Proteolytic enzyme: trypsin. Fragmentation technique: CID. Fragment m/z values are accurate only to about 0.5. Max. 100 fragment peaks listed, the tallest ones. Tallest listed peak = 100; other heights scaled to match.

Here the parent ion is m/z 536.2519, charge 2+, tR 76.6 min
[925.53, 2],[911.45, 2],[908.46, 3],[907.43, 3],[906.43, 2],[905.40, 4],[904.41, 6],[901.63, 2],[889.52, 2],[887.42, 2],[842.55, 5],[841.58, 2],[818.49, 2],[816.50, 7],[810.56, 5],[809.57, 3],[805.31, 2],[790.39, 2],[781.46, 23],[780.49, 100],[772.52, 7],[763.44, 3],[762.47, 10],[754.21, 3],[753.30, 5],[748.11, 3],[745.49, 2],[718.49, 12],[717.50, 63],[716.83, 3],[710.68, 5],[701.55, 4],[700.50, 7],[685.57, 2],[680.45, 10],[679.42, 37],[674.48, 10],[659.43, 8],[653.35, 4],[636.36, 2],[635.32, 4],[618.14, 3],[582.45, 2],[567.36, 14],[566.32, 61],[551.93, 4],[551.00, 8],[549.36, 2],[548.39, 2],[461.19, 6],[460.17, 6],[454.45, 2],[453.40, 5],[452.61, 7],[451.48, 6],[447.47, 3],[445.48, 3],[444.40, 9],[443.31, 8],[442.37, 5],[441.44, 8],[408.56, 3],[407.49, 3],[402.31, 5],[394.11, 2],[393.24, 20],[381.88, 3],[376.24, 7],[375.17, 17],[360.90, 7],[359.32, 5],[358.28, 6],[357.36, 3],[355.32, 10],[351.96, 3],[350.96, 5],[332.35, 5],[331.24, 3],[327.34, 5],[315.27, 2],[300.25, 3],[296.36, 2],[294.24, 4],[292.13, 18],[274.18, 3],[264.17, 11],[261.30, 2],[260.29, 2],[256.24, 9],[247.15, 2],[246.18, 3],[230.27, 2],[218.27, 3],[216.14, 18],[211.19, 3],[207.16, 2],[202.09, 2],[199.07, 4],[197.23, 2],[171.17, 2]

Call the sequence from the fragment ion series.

The 2+ precursor ion, m/z 536.2519, has neutral mass 1070.489 Da.

In the y series, reading runs from the C-terminus and begins at water plus a proton (19.018):
y2 218.27: +199.25 = a gap that could be A + K/Q
y(n) 566.32: +348.05 = a stretch of undetermined residues
y(n) 679.42: +113.10 = L/I
y(n) 780.49: +101.07 = T
y(n) 911.45: +130.96 = M
Going from the last y ion to the whole peptide (MH+): 160.05 = C(+57.02)

b ladder (N-terminus first), start = proton (1.007):
b2 292.13: +291.12 = a gap that could be C(+57.02) + M, or K/Q + Y
b3 393.24: +101.11 = T
b5 653.35: +260.11 = a gap that could be E + M, or F + L/I, or L/I + M(+15.99), or P + Y
b(n) 925.53: +272.18 = a stretch of undetermined residues
MH+ - H2O - last b ion: 127.96 = K/Q

Joining the ladders at b 653.35 and y 566.32: 147.17 = F
Joining the ladders at b 653.35 and y 218.27: 200.88 = a gap that could be N + S
Joining the ladders at b 925.53 and y 218.27: 71.30 = A

That gives C[Carbamidomethyl]MTLF[200.88 Da]A(K/Q); these steps do not settle the rest. Each L may be isoleucine.

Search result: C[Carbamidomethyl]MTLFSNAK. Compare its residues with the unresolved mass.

The gap of 200.88 is SN, calculated 201.075.
The whole peptide comes to 1070.489 Da, against 1070.489 measured.

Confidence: very high, 99%
Marked peaks: 780.49 (y7), 566.32 (y5), 679.42 (y6), 781.46 (y7 13C), 393.24 (b3), 292.13 (b2), 375.17 (b3-H2O), 567.36 (y5 13C), 264.17 (a2), 762.47 (y7-H2O), 680.45 (y6 13C), 653.35 (b5), 635.32 (b5-H2O), 907.43 (b8-H2O), 274.18 (b2-H2O), 218.27 (y2), 394.11 (b3 13C), 549.36 (y5-NH3), 911.45 (y8), 925.53 (b8)